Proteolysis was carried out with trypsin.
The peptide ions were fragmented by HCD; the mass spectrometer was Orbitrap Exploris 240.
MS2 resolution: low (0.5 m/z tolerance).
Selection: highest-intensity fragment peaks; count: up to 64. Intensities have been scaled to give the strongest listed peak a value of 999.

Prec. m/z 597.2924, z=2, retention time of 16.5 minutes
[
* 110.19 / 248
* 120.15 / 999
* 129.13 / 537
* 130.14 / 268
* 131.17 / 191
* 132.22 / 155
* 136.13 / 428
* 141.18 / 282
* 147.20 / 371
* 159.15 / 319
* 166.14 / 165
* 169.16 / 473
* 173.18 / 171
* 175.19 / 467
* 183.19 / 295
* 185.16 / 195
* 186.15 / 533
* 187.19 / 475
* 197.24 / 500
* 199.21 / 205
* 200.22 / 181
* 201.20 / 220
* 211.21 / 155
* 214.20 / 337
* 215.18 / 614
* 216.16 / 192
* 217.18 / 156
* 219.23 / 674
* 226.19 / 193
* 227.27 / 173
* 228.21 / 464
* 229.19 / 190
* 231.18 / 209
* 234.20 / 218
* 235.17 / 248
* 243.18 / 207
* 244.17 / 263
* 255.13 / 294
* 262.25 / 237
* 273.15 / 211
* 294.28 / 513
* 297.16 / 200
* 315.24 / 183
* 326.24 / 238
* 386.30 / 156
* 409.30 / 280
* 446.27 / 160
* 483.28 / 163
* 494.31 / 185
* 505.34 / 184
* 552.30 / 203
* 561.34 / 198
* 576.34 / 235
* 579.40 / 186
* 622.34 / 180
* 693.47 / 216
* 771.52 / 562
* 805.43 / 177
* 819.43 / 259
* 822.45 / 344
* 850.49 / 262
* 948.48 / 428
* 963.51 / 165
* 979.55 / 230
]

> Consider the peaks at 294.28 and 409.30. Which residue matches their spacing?
Gap: 115.02 | Match: aspartate (D) | Residue mass: 115.03

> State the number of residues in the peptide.
A total of 11 residues.

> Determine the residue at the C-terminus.
Lysine, symbol K.

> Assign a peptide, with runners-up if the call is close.
1. GTNVEANVDFK (prob. 0.99)

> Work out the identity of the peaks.
imm F (120.15), y1-H2O (129.13), b2-H2O (141.18), y1 (147.20), b2 (159.15), b3-H2O (255.13), b3 (273.15), y2 (294.28), y3 (409.30), b5-H2O (483.28), y5 (622.34), y6 (693.47), y7-NH3 (805.43), y7 (822.45)

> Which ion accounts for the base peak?
m/z 120.15 is due to imm F, that is, the immonium ion of phenylalanine.